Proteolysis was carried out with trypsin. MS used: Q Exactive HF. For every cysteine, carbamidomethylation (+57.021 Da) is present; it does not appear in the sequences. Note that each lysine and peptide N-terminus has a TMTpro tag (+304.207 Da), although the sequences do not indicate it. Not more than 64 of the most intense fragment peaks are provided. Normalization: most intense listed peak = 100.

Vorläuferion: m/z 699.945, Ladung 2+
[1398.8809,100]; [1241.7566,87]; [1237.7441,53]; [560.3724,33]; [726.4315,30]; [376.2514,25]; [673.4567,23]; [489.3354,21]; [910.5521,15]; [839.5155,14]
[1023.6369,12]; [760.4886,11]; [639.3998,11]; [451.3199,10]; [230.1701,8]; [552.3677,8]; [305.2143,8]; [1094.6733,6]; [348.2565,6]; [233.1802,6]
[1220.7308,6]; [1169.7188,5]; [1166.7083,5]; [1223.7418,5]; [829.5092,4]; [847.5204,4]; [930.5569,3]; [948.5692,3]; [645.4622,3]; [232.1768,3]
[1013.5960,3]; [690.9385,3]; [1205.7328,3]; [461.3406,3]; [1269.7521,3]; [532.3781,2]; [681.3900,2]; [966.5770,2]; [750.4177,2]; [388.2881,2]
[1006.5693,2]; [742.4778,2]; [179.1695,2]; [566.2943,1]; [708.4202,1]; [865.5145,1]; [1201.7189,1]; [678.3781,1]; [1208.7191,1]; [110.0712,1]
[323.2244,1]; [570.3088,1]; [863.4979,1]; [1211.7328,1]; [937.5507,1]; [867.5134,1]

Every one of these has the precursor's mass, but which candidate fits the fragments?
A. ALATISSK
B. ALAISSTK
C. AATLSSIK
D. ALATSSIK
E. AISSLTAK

Answer B: ALAISSTK. Match counts for b and y ions: 8 for A, 14 for B, 4 for C, 8 for D and 6 for E.

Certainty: 0.99
Fragment matches: y1 at 451.3199, y2 at 552.3677, y3 at 639.3998, y4 at 726.4315, y5 at 839.5155, y6 at 910.5521, y7 at 1023.6369, b1 at 376.2514, b2 at 489.3354, b3 at 560.3724, b4 at 673.4567, b5 at 760.4886, b6 at 847.5204, b7 at 948.5692, y4-H2O at 708.4202, b5-H2O at 742.4778, b6-H2O at 829.5092, b7-H2O at 930.5569, a1 at 348.2565, a2 at 461.3406, a3 at 532.3781, a4 at 645.4622, p-H2O++ at 690.9385, p at 1398.8809, cleaved tag at 305.2143